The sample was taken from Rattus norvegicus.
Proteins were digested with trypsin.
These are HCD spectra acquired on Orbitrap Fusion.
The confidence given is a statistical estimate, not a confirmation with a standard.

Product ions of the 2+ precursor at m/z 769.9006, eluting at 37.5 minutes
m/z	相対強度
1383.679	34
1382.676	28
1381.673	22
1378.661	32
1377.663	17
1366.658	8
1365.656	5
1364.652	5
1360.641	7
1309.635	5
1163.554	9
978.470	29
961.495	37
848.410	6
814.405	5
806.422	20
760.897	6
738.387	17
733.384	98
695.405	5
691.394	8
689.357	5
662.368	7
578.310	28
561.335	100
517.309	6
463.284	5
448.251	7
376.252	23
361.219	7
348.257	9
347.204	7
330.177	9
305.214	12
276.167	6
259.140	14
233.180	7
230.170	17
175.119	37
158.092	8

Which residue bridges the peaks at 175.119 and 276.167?
A gap of 101.048 fits threonine (T), residue mass 101.048.

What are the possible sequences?
(tmtpro)-ASDLDGDLTATR
Certainty: almost certain, 99%

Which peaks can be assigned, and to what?
* 158.092 = y1-NH3
* 175.119 = y1
* 259.140 = y2-NH3
* 276.167 = y2
* 305.214 = tag ion
* 330.177 = y3-NH3
* 347.204 = y3
* 348.257 = a1
* 376.252 = b1
* 448.251 = y4
* 463.284 = b2
* 561.335 = y5
* 578.310 = b3
* 691.394 = b4
* 733.384 = y7
* 760.897 = precursor-H2O++
* 806.422 = b5
* 848.410 = y8
* 961.495 = y9
* 978.470 = b7
* 1163.554 = y11

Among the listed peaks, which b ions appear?
b1, b2, b3, b4, b5 and b7.

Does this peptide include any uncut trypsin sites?
It has none.

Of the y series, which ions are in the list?
y1, y2, y3, y4, y5, y7, y8, y9 and y11.

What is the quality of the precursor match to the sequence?
The calculated m/z is 769.9027, so the error is -2.7 ppm.